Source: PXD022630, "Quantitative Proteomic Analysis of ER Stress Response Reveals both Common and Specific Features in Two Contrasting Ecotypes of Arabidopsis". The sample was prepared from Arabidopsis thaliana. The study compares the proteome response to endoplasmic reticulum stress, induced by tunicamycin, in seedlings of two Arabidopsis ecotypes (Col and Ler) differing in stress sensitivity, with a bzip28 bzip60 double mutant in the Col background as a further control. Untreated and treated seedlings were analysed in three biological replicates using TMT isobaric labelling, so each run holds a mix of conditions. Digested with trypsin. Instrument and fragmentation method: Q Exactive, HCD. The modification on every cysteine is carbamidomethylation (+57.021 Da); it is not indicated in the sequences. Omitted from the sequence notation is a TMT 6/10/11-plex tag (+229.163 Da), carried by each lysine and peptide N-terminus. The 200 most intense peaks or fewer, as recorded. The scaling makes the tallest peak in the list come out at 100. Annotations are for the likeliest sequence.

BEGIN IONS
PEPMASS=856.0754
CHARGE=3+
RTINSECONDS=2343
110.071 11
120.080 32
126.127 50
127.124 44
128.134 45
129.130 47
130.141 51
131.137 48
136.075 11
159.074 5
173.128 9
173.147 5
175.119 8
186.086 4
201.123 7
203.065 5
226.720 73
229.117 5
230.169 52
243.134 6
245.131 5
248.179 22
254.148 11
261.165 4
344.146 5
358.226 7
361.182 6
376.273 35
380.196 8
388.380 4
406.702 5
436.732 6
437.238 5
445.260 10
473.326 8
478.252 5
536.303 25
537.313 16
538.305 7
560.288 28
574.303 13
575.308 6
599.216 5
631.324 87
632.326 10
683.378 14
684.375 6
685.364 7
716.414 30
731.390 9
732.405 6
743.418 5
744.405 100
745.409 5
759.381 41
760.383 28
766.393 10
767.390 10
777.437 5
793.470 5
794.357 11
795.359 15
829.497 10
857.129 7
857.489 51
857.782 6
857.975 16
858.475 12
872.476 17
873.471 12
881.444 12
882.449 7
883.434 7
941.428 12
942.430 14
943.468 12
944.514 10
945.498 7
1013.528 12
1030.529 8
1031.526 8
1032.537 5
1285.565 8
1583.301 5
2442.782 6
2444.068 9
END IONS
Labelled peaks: 120.08 [immonium F], 126.13 [tag reporter], 127.12 [tag reporter], 128.13 [tag reporter], 129.13 [tag reporter], 130.14 [tag reporter], 131.14 [tag reporter], 230.17 [intact tag], 376.27 [y1], 445.26 [b2], 536.30 [y2], 537.31 [y2 isotope], 574.30 [b3], 575.31 [b3 isotope], 631.32 [b4], 632.33 [b4 isotope], 683.38 [y3], 684.38 [y3 isotope], 731.39 [a5], 732.41 [a5 isotope], 759.38 [b5], 760.38 [b5 isotope], 872.48 [b6], 873.47 [b6 isotope], 881.44 [y5-CH4SO], 882.45 [y5-CH4SO isotope], 1013.53 [b8-NH3], 1030.53 [b8], 1031.53 [b8 isotope], 1032.54 [b8 2nd isotope]
Hits:
  SQEGQLASLEDSFDM[Oxidation]FCK 99%
Calculated monoisotopic mass: 2565.2133 Da | Backbone bonds with an ion: 9 of 17 | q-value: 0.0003 | Precursor neutral mass: 2565.204 Da